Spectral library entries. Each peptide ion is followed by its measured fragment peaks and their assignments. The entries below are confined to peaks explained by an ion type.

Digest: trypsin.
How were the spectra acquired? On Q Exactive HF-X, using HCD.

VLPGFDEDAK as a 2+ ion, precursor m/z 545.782
120.083 7 F immonium
127.089 5 internal PG-28
129.104 21 y1-18
130.088 9 y1-17
147.115 19 y1
155.084 18 internal PG
185.168 63 a2
200.143 4 y2-18
201.126 20 y2-17
213.163 20 b2
218.153 50 y2
302.155 5 internal PGF
333.180 5 y3
360.111 2 internal DED
417.182 16 internal PGFD
430.703 2 y8-18(2+)
439.705 100 y8(2+)
444.219 2 y4-18
462.225 9 y4
577.255 10 y5
661.256 32 internal PGFDED
724.325 16 y6
781.347 46 y7
878.401 64 y8
Confidence: 99%